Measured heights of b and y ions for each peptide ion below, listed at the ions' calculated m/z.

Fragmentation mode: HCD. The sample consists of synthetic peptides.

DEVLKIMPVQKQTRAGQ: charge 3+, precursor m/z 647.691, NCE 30
147.08=24(y1)  204.10=3(y2)  245.08=100(b2)  344.15=70(b3)  394.72=22(y7^2)
431.24=5(y4)  457.23=16(b4)  458.75=11(y8^2)  463.75=8(b8^2)  532.28=27(y5)
556.81=51(y10^2)  585.32=3(b5)  622.33=38(y11^2)  660.34=68(y6)  678.87=38(y12^2)
698.41=22(b6)  705.39=3(b12^2)  742.92=57(y13^2)  788.44=46(y7)  799.46=51(y14^2)
829.45=30(b7)  849.00=14(y15^2)  898.00=5(b16^2)  916.50=22(y8)  1015.56=3(y9)
1025.57=11(b9)  1112.62=16(y10)  1153.63=5(b10)

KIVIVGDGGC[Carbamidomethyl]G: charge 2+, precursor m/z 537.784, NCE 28
236.07=72(y2)  242.19=9(b2)  293.09=11(y3)  341.25=48(b3)  350.11=16(y4)
363.23=2(b7^2)  391.74=9(b8^2)  420.25=8(b9^2)  454.34=67(b4)  465.14=8(y5)
500.27=5(b10^2)  522.16=91(y6)  553.41=100(b5)  610.43=8(b6)  621.23=70(y7)
725.46=20(b7)  734.31=27(y8)  782.48=11(b8)  833.38=5(y9)  839.50=58(b9)
999.53=2(b10)

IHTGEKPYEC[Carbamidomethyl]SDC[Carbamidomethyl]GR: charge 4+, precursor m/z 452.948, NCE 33
175.12=16(y1)  196.59=5(y3^2)  232.14=42(y2)  251.15=58(b2)  254.10=1(y4^2)
352.20=8(b3)  352.51=1(b9^3)  392.17=100(y3)  409.22=2(b4)  463.74=16(b8^2)
507.20=36(y4)  528.26=15(b9^2)  538.26=9(b5)  594.23=14(y5)  608.28=3(b10^2)
666.36=4(b6)  754.26=2(y6)

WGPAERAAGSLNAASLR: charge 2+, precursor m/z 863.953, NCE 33
175.12=100(y1)  244.11=5(b2)  375.24=22(y3)  446.27=8(y4)  517.31=9(y5)
541.24=6(b5)  593.84=44(y12^2)  605.80=10(b12^2)  641.32=26(b13^2)  697.34=25(b6)
742.40=20(y15^2)  744.44=9(y7)  770.91=21(y16^2)  831.47=9(y8)  888.49=60(y9)
959.53=53(y10)  1030.56=75(y11)  1096.55=23(b11)  1281.63=12(b13)  1352.67=22(b14)
1439.70=9(b15)  1552.79=12(b16)

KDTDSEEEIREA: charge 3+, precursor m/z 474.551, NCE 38
173.09=2(b3^2)  244.13=22(b2)  244.65=2(y4^2)  345.18=17(b3)  375.20=59(y3)
460.20=32(b4)  488.28=100(y4)  547.24=18(b5)  617.33=72(y5)  676.28=17(b6)
746.37=48(y6)  805.32=6(b7)